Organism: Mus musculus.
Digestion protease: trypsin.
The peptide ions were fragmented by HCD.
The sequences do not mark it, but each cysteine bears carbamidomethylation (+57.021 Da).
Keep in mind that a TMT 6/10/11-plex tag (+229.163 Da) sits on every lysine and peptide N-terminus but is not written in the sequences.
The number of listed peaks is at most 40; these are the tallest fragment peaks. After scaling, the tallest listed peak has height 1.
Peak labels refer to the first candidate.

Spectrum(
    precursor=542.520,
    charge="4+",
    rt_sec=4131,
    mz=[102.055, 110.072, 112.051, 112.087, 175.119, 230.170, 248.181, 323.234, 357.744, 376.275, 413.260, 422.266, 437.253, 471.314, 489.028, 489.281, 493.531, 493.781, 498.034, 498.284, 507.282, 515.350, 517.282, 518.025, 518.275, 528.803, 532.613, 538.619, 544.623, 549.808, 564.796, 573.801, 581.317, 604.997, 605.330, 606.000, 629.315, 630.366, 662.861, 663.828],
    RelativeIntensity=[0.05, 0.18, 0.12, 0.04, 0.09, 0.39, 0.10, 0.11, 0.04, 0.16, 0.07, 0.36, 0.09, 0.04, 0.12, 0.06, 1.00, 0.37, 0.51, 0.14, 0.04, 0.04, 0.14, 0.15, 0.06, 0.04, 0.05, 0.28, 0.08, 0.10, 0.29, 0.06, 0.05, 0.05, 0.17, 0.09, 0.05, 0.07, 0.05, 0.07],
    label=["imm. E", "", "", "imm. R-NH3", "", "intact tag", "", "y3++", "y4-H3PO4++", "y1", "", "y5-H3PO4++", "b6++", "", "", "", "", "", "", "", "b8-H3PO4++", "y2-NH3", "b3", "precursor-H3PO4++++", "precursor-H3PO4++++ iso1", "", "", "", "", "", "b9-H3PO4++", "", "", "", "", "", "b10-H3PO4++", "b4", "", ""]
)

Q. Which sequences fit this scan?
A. ESALSRAS[Phospho]DES[Phospho]LRK [high] / ESALS[Phospho]RASDES[Phospho]LRK [very low]
Positional isomers that this scan does not fully resolve.

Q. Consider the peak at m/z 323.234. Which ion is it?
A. The peak at m/z 323.234 is y3++: the last 3 residues (LRK), charge 2+.

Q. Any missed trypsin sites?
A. 2 skipped, after R6 and R13.

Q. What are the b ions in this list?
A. b3, b4 and b6.